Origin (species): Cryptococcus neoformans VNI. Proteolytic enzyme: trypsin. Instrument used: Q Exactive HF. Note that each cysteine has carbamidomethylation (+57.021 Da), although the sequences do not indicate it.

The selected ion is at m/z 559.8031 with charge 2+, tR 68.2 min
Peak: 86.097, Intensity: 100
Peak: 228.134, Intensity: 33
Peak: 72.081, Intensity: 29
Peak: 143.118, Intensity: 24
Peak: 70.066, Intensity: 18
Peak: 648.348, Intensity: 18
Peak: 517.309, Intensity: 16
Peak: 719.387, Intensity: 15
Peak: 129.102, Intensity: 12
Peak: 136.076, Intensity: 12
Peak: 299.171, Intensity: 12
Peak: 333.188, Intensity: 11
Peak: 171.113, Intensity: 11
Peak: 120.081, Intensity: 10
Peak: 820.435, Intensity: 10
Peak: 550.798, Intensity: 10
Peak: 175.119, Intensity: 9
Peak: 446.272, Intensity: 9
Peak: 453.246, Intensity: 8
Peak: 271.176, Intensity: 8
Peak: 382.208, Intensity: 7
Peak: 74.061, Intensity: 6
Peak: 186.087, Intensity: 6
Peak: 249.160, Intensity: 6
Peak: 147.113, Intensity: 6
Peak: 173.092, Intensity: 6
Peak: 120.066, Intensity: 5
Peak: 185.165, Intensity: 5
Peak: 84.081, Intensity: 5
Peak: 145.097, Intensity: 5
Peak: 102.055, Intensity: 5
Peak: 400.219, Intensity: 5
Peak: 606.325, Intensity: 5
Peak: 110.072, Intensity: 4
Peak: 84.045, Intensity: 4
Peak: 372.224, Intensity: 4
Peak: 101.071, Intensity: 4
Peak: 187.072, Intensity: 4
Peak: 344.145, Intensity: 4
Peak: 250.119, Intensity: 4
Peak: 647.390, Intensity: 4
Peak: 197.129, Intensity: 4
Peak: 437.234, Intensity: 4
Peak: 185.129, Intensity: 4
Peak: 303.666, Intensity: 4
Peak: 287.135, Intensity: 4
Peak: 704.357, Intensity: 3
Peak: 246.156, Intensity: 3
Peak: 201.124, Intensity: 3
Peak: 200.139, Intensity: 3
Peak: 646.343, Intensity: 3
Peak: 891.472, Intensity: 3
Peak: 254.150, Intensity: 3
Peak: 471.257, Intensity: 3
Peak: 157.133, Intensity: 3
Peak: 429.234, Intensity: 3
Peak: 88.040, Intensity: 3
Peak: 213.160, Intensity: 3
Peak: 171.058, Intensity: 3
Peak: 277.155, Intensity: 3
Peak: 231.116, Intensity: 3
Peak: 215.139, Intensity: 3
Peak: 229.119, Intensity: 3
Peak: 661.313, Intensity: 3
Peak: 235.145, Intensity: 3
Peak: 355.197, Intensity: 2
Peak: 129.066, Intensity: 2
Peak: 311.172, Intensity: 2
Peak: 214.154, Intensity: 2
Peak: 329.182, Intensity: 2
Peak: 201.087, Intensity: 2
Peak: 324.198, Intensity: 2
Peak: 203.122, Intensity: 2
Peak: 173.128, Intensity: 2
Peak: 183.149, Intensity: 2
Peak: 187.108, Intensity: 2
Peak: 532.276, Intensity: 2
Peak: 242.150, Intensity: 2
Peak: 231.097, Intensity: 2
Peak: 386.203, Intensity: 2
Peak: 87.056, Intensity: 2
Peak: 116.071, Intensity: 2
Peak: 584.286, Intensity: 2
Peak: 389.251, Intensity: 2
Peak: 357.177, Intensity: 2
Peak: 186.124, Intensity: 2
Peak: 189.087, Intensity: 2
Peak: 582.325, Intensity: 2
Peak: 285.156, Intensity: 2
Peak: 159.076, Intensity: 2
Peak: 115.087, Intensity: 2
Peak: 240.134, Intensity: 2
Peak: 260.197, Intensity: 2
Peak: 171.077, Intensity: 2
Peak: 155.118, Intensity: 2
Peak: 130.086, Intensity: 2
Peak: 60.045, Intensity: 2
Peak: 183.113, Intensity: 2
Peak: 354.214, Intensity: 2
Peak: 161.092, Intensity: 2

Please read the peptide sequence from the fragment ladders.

Precursor m/z = 559.8031, charge = 2+, neutral mass = 1117.592 Da.

y ions: C-terminus first, starting mass water plus a proton (19.018):
y1 175.119: +156.101 = R
y2 246.156: +71.037 = A
y3 333.188: +87.032 = S
y4 446.272: +113.084 = L/I
y5 517.309: +71.037 = A
y6 648.348: +131.039 = M
y7 719.387: +71.039 = A
y8 820.435: +101.048 = T
y9 891.472: +71.037 = A
From the final y ion to the full peptide (MH+): 227.13 = a gap (could be A + R, or L/I + N, or Q + V, in either order)

b-ion ladder, read starting at the N-terminus, from a single proton (1.007):
b? 228.134: +227.127 = a gap (could be A + R, or L/I + N, or Q + V, in either order)
b? 299.171: +71.037 = A
b? 400.219: +101.048 = T
b? 471.257: +71.038 = A

Putting the steps together: (227.127 Da)ATAMALSAR. This is not a full sequence. L stands for leucine or isoleucine, which have the same mass.

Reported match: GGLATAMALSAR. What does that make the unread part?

Gap 227.127 -> GGL (227.127)
Total: 1117.591 Da calculated, 1117.592 Da from the precursor.

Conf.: very high, 99%
Peak labels:
60.045	imm(S)
74.061	imm(T)
86.097	imm(L/I)
87.056	a2
143.118	internal-GL-CO
145.097	internal-AT-CO
157.133	internal-LA-CO
159.076	internal-SA
171.113	internal-GL
173.092	internal-AT
173.128	internal-LS-CO
175.119	y1
183.113	internal-LS-H2O
185.129	internal-LA
200.139	a3
201.124	internal-LS
228.134	b3
242.150	internal-GLA
246.156	y2
271.176	a4
299.171	b4
333.188	y3
372.224	a5
382.208	b5-H2O
400.219	b5
437.234	y9-H2O++
446.272	y4
453.246	b6-H2O
471.257	b6
517.309	y5
550.798	p-H2O++
584.286	b7-H2O
648.348	y6
719.387	y7
820.435	y8
891.472	y9